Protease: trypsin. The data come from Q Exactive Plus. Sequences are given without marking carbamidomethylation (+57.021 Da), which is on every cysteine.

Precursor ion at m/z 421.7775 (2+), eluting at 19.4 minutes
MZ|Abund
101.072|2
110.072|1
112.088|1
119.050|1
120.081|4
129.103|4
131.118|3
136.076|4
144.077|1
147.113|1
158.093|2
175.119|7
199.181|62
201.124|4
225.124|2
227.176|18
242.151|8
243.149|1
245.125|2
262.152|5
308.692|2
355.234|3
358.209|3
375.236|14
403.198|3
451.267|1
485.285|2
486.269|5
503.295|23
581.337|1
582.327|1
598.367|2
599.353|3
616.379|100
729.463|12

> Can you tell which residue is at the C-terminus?
Arginine, written R.

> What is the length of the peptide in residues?
Length: 7 residues.

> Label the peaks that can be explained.
y1 +R at 175.119 | y2 +S at 262.152 | y3 +L at 375.236 | y4 +Q at 503.295 | y5 +L at 616.379 | y5^2+ at 308.692 | y6 +I at 729.463 | b2 +LI at 227.176 | y1-17 at 158.093 | y2-17 at 245.125 | y3-17 at 358.209 | y4-18 at 485.285 | y4-17 at 486.269 | y5-18 at 598.367 | y5-17 at 599.353 | a2 at 199.181 | int(LS) at 201.124 | int(LQ) at 242.151 | int(ILQ) at 355.234 | immonium Q at 101.072 | immonium R-17 at 112.088

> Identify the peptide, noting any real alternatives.
* LILQLSR	near certain, 99%

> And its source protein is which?
Eukaryotic translation initiation factor 3 subunit A (PF3D7_1212700, Q8I5S6), residues 550 to 556.